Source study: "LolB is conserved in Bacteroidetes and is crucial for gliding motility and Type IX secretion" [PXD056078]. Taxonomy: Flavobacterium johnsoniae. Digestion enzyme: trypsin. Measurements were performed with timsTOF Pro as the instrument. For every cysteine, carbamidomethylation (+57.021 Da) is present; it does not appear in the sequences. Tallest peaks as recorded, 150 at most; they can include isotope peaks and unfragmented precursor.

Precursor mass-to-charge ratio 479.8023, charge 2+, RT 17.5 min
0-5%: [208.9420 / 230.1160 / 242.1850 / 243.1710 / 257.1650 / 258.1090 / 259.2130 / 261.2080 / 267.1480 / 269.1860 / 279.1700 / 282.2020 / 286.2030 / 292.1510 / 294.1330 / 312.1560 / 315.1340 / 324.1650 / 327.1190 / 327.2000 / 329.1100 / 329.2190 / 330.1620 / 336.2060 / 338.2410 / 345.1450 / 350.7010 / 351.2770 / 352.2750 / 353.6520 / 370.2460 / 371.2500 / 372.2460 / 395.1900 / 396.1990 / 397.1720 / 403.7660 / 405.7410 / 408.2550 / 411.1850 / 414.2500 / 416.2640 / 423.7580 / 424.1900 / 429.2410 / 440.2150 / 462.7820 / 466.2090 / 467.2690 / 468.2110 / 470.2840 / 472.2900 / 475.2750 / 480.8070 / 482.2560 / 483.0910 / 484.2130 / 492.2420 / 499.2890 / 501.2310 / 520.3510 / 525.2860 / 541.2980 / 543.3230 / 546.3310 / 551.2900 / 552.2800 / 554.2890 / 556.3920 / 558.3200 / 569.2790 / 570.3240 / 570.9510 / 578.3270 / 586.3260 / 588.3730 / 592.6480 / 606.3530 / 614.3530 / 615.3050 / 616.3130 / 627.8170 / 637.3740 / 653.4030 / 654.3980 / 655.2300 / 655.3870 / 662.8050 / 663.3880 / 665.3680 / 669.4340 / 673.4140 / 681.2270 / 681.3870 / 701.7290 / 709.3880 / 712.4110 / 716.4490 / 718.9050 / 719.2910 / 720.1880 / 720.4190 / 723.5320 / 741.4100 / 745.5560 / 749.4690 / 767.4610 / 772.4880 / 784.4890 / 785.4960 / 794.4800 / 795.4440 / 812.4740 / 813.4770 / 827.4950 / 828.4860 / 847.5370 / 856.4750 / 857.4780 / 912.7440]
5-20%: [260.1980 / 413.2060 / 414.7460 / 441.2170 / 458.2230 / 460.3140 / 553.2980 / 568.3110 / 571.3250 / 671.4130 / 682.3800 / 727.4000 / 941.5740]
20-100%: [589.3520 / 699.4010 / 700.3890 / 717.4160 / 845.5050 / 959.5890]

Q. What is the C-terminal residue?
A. That is lysine (K).

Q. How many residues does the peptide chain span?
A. Its length is 8 residues.

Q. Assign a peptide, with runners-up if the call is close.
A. LKQESLLK (99%)

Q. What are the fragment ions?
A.
- y2, 260.1980
- y4, 460.3140
- y5, 589.3520
- y6, 717.4160
- y7, 845.5050
- b2, 242.1850
- b3, 370.2460
- b4, 499.2890
- b5, 586.3260
- b6, 699.4010
- b7, 812.4740
- y2-NH3, 243.1710
- y6-NH3, 700.3890
- y6-NH3²⁺, 350.7010
- y7-H2O, 827.4950
- y7-NH3, 828.4860
- y7-H2O²⁺, 414.2500
- y7-NH3²⁺, 414.7460
- b4-NH3, 482.2560
- b5-H2O, 568.3110
- b6-H2O, 681.3870
- b6-NH3, 682.3800
- b7-H2O, 794.4800
- a6, 671.4130
- a7, 784.4890
- internal QE-CO, 230.1160
- internal QE, 258.1090
- internal QESL, 458.2230
- b3+i, 371.2500
- a7+i, 785.4960
- b7+i, 813.4770

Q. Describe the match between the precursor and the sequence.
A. Against the calculated m/z of 479.8002, the error is +4.3 ppm.